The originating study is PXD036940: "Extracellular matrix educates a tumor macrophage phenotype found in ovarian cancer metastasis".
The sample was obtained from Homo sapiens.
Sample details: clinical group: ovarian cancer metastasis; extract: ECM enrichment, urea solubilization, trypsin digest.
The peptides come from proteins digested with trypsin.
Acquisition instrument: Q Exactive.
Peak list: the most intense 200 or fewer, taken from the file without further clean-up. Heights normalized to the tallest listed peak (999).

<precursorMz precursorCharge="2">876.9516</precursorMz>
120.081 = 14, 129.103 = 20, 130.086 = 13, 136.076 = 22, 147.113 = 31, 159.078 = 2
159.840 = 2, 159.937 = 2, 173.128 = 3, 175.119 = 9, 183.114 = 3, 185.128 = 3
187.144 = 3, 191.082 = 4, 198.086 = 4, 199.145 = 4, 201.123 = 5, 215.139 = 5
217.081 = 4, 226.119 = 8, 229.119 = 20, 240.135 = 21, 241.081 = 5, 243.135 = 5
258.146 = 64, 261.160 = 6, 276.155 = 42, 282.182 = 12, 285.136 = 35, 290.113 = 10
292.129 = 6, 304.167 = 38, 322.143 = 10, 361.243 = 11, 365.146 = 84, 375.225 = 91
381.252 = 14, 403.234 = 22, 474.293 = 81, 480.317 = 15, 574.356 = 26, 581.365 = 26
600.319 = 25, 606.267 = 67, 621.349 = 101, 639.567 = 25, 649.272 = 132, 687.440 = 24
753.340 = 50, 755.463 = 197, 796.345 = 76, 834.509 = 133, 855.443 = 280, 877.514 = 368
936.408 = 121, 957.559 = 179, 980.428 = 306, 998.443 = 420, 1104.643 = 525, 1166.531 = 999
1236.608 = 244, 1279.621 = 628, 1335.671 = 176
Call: [Carbamyl]-TYGFHFTTPALVVEK
Estimated confidence: probable, 90%
PTMs: carbamylation on the N-terminus; Molecular formula: C83H121N19O23; Calculated monoisotopic mass: 1751.8883 Da; Backbone bonds with an ion: 10 of 14; Protein match: Cytoplasmic dynein 1 light intermediate chain 2 (DYNC1LI2, O43237); Species: Homo sapiens; Measured neutral mass: 1751.889 Da; Stretches of unproven order: T1-G3, P9-A10
Annotated peaks: Imm-F at 120.081; y1-18 at 129.103; y1-17 at 130.086; Imm-Y at 136.076; y1 at 147.113; int AL at 185.128; int VV at 199.145; int VE-28 at 201.123; int VE at 229.119; y2-18 at 258.146; y2 at 276.155; int PAL at 282.182; int FH at 285.136; b2-18 at 290.113; b3 at 365.146; y3 at 375.225; int PALV at 381.252; y4 at 474.293; int PALVV at 480.317; y11(2+) at 621.349; b5 at 649.272; y7 at 755.463; b6 at 796.345; y9 at 957.559; b8-18 at 980.428; b8 at 998.443; y10 at 1104.643; b10 at 1166.531; b11 at 1279.621